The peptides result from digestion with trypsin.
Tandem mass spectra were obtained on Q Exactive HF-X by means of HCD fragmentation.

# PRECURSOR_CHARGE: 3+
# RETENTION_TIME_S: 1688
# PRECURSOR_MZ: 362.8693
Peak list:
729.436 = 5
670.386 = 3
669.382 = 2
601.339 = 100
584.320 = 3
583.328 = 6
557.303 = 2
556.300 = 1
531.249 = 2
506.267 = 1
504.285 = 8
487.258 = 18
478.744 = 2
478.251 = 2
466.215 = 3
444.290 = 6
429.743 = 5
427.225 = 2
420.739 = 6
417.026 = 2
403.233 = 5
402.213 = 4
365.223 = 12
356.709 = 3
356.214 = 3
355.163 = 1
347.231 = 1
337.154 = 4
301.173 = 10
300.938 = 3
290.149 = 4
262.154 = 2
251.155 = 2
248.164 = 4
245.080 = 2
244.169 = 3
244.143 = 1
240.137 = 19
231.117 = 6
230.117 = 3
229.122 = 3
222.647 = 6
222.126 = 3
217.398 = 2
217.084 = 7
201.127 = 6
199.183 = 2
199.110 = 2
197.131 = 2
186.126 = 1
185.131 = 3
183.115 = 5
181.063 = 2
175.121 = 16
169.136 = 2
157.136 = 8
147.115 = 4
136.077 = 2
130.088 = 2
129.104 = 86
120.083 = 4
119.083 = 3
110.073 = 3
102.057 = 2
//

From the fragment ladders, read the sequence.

The neutral mass calculated from the precursor m/z 362.8693 and charge 3+ is 1085.586 Da.

y series from the C-terminal end, starting value H2O + H+ (19.018):
y1 175.121: +156.103 = R
y2 290.149: +115.028 = D
y3 403.233: +113.084 = L/I
y4 504.285: +101.052 = T
y5 601.339: +97.054 = P
y6 729.436: +128.097 = K
From the last y ion to the intact peptide (MH+): 357.16 = a gap (residues unknown)

From these steps alone: [gap 357.16]KPTLDR. I and L are not distinguished.

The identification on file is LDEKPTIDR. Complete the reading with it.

- LDE: calculated 357.154, observed 357.16
Whole peptide: calculated 1085.572 Da, measured 1085.586.

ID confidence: confident
Peak assignments: 102.057 imm(E); 175.121 y1; 199.110 internal-PT; 201.127 a2; 217.084 internal-DE-CO; 229.122 b2; 245.080 internal-DE; 290.149 y2; 301.173 y5 2+; 356.214 y6-H2O 2+; 356.709 y6-NH3 2+; 365.223 y6 2+; 403.233 y3; 420.739 y7-H2O 2+; 427.225 internal-PTID; 429.743 y7 2+; 478.251 y8-H2O 2+; 478.744 y8-NH3 2+; 487.258 y8 2+; 504.285 y4; 583.328 y5-H2O; 601.339 y5; 729.436 y6